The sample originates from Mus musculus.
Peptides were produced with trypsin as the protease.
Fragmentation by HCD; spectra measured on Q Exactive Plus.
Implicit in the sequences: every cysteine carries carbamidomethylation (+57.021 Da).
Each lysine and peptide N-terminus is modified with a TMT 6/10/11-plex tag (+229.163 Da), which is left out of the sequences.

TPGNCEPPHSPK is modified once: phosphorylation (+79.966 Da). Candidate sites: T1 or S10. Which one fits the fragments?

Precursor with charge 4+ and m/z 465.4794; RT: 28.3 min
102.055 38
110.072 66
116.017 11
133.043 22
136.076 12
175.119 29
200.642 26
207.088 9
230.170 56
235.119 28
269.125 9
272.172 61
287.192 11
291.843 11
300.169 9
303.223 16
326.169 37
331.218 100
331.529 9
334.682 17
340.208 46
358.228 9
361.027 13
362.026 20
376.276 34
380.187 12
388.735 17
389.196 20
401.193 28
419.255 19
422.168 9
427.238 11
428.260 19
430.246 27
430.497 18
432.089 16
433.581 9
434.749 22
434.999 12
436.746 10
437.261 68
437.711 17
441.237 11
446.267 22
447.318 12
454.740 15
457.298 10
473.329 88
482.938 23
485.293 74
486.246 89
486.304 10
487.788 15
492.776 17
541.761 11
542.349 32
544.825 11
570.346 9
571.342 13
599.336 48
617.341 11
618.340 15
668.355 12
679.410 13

The assignment to S10 agrees with b1 at 331.218, b3 at 485.293 and y6^2 at 486.246, while the assignment to T1 does not. The position is S10, as in TPGNCEPPHS(+79.97)PK.

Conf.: 0.99
Fragment ions: 102.055 imm(E); 110.072 imm(H); 133.043 imm(C(cam)); 230.170 whole tag; 235.119 int(PH); 269.125 int(PGN); 303.223 a1; 331.218 b1; 340.208 y4-H3PO4^2; 376.276 y1; 388.735 y5-H3PO4^2; 389.196 y4^2; 437.261 y6-H3PO4^2; 457.298 a3; 473.329 y2; 485.293 b3; 486.246 y6^2; 541.761 y7-H2O^2; 542.349 y3-H3PO4; 571.342 a4; 599.336 b4; 679.410 y4-H3PO4